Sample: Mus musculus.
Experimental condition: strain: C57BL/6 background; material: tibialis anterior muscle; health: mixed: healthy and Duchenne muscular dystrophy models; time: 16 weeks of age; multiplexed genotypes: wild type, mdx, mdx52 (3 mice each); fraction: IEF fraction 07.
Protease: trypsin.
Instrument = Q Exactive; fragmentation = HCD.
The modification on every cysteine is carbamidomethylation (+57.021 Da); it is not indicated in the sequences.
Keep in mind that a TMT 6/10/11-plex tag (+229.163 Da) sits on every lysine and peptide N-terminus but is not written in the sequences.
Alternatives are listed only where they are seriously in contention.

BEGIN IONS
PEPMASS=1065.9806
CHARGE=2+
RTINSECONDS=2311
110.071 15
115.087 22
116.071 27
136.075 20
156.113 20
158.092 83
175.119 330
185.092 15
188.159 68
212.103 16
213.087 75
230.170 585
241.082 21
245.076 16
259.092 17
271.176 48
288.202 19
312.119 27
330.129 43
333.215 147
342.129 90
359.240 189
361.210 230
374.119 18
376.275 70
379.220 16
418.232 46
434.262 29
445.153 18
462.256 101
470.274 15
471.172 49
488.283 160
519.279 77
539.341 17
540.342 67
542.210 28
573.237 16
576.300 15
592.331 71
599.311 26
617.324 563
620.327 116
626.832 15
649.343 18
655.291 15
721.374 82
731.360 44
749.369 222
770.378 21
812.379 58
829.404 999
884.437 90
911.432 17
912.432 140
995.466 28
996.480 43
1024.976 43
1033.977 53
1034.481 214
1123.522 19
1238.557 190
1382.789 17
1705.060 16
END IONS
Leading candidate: MTGTEYM[Oxidation]QDPDEEALR
Probability: 99%
Modified residues: oxidation on M7 | Elemental formula: C85[13C]4H140N21[15N]O34S2 | Mass error: +0.9 ppm | Share of listed intensity explained: 86% | Backbone bonds with an ion: 12 of 15 | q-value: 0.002 | Source protein: LIM domain-binding protein 3 (Ldb3, Q9JKS4) | Location: 278-293 | Observed mass: 2129.947 Da
Fragment assignments: 175.12 -> y1+ +R, 288.20 -> y2+ +L, 359.24 -> y3+ +A, 488.28 -> y4+ +E, 617.32 -> y5+ +E, 829.40 -> y7+ +PD, 361.21 -> b1+ +M, 462.26 -> b2+ +T, 519.28 -> b3+ +G, 620.33 -> b4+ +T, 749.37 -> b5+ +E, 912.43 -> b6+ +Y, 158.09 -> y1-NH3+, 271.18 -> y2-NH3+, 470.27 -> y4-H2O+, 599.31 -> y5-H2O+, 812.38 -> y7-NH3+, 731.36 -> b5-H2O+, 995.47 -> b7-CH4SO+, 1123.52 -> b8-CH4SO+, 1238.56 -> b9-CH4SO+, 333.22 -> a1+, 434.26 -> a2+, 592.33 -> a4+, 721.37 -> a5+, 884.44 -> a6+, 1033.98 -> precursor-CH4SO++, 185.09 -> DP-CO internal, 213.09 -> DP internal, 241.08 -> EE-H2O internal, 245.08 -> DE internal, 259.09 -> EE internal, 312.12 -> EEA-H2O internal, 330.13 -> EEA internal, 342.13 -> PDE internal, 374.12 -> DEE internal, 445.15 -> DEEA internal, 471.17 -> PDEE internal, 542.21 -> PDEEA internal, 655.29 -> PDEEAL internal, 136.08 -> immonium Y, 230.17 -> whole tag